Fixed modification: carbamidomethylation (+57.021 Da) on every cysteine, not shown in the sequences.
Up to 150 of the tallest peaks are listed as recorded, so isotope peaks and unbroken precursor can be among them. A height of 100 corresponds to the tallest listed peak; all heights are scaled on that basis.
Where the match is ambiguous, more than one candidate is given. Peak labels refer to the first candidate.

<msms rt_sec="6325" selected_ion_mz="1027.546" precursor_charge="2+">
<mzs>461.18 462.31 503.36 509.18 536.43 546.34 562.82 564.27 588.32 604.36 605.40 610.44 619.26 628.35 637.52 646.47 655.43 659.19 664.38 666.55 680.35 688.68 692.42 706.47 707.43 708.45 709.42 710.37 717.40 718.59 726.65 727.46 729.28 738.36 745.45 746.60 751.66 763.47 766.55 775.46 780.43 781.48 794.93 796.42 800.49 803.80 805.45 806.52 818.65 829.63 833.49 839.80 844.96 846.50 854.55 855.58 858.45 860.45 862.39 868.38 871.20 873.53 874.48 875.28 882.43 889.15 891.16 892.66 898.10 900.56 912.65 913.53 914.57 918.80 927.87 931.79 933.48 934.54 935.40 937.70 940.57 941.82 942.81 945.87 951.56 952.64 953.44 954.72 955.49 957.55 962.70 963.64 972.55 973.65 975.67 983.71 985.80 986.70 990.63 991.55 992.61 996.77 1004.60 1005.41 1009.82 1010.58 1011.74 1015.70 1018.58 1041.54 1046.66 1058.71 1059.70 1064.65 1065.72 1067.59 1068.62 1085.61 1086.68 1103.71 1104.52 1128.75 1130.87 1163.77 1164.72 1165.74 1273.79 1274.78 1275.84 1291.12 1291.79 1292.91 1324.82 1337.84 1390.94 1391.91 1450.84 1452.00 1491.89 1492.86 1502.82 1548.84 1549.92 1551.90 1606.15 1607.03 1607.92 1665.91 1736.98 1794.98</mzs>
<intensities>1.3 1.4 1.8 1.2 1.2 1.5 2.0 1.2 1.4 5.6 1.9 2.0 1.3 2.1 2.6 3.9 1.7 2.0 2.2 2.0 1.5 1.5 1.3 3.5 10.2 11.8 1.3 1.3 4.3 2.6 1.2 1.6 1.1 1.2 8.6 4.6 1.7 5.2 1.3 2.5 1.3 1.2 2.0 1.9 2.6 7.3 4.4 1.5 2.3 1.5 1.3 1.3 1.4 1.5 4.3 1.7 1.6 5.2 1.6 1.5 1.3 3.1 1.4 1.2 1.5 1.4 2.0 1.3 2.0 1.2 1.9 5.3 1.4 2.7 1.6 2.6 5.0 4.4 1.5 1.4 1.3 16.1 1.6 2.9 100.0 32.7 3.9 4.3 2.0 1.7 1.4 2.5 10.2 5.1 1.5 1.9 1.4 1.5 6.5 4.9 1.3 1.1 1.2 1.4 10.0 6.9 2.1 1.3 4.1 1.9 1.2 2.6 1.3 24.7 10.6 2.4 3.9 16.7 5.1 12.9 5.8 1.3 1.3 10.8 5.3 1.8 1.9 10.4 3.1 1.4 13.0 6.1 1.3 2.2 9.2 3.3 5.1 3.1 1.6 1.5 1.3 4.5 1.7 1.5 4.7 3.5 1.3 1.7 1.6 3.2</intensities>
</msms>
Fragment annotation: 604.36 = y5, 605.40 = y5+i, 664.38 = b7, 717.40 = y6, 718.59 = y6+i, 745.45 = b8-H2O, 763.47 = b8, 854.55 = y7, 855.58 = y7+i, 873.53 = b9-H2O, 941.82 = y17²⁺, 951.56 = y8, 952.64 = y8+i, 972.55 = b10-H2O, 990.63 = b10, 991.55 = b10+i, 1018.58 = p-H2O²⁺, 1064.65 = y9, 1065.72 = y9+i, 1085.61 = b11-H2O, 1103.71 = b11, 1104.52 = b11+i, 1163.77 = y10, 1164.72 = y10+i, 1274.78 = y11-NH3, 1275.84 = y11-NH3+i, 1291.79 = y11, 1292.91 = y11+i, 1337.84 = b13, 1390.94 = y12, 1391.91 = y12+i, 1450.84 = b14, 1452.00 = b14+i, 1548.84 = y14, 1549.92 = y14+i, 1794.98 = b17
Interpretation: GDYLGGTVQVIPHITNELK [0.99]
Mods: none
Chemical formula: C92H148N24O29
Theoretical neutral mass: 2053.0844 Da
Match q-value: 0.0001
Protein's organism: Bacillus subtilis
Neutral mass: 2053.077 Da
Residues whose order the peaks leave open: G1-D2, Y3-G5, G6-T7, T15-E17, L18-K19

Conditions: The material is from Bacillus subtilis subsp. subtilis str. 168. Recorded for this sample: strain: 168 trp+; material: cells; extract: trypsin digest; method: LTQ Orbitrap Elite, CID. The protein sample was treated with trypsin for digestion. Peptides were fragmented with CID. Fragment tolerance: 0.5 m/z.